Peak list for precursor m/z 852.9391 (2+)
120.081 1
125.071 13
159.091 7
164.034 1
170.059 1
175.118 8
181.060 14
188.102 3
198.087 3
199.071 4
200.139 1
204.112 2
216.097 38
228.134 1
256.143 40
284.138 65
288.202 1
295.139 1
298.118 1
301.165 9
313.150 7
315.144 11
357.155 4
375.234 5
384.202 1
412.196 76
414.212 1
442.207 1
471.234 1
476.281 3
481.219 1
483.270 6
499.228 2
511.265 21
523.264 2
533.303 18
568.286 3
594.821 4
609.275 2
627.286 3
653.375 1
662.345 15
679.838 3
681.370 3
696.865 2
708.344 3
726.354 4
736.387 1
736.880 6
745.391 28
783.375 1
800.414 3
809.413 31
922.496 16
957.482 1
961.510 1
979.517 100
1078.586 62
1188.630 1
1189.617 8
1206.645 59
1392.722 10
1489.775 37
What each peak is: 175.118 is y1, 288.202 is y2, 375.234 is y3, 476.281 is y4, 533.303 is y5, 662.345 is y6, 809.413 is y7, 922.496 is y8, 979.517 is y9, 1078.586 is y10, 1206.645 is y11, 1392.722 is y12, 696.865 is y12^2, 1489.775 is y13, 745.391 is y13^2, 216.097 is b2, 313.150 is b3, 499.228 is b4, 627.286 is b5, 726.354 is b6, 783.375 is b7, 961.510 is y9-H2O, 1188.630 is y11-H2O, 1189.617 is y11-NH3, 594.821 is y11-H2O^2, 736.387 is y13-H2O^2, 736.880 is y13-NH3^2, 800.414 is y14-H2O^2, 198.087 is b2-H2O, 199.071 is b2-NH3, 295.139 is b3-H2O, 481.219 is b4-H2O, 609.275 is b5-H2O, 708.344 is b6-H2O, 188.102 is a2, 471.234 is a4, 200.139 is internal-QV-CO, 228.134 is internal-QV, 256.143 is internal-PW-CO, 284.138 is internal-PW, 315.144 is internal-WQ, 412.196 is internal-QPW, 414.212 is internal-WQV, 511.265 is internal-PWQV, 568.286 is internal-PWQVG, 681.370 is internal-PWQVGL, 120.081 is Imm-F, 159.091 is Imm-W
Call: SQPWQVGLFEGTSLR
Confidence in the match: very high
Modified residues: none
Formula: C77H117N21O23
Calculated mass: 1703.8631 Da
Error: +0.3 ppm
Bonds covered: 13 of 14
Organism: Homo sapiens
Neutral mass: 1703.864 Da
Residues the ladder does not order: S1-Q2

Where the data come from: The analysed material came from Homo sapiens. Fragmentation: HCD.